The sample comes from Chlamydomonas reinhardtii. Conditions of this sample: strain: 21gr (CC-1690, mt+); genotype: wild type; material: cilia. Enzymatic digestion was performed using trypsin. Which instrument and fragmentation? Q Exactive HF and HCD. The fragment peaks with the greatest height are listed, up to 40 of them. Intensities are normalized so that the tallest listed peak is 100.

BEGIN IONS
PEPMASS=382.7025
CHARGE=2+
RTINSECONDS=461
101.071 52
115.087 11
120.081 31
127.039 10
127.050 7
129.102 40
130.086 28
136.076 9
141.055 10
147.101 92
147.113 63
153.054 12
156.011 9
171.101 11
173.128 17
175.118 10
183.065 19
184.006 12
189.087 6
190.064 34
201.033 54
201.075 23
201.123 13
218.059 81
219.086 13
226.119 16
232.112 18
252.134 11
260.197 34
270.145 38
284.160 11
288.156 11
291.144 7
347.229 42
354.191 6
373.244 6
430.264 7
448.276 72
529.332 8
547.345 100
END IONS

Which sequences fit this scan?
GC[+57.0215]VTSLK (0.99)

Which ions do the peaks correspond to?
y1 +K = 147.113, y2 +L = 260.197, y3 +S = 347.229, y4 +T = 448.276, y5 +V = 547.345, y6++ +C[+57.0215] = 354.191, b2 +GC[+57.0215] = 218.059, y1-H2O = 129.102, y1-NH3 = 130.086, y4-H2O = 430.264, y5-H2O = 529.332, a2 = 190.064, int VT-CO = 173.128, int TS = 189.087, int VT = 201.123, int VTS-H2O = 270.145, int VTS = 288.156

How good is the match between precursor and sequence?
A theoretical m/z of 382.7022 puts the error at +0.8 ppm.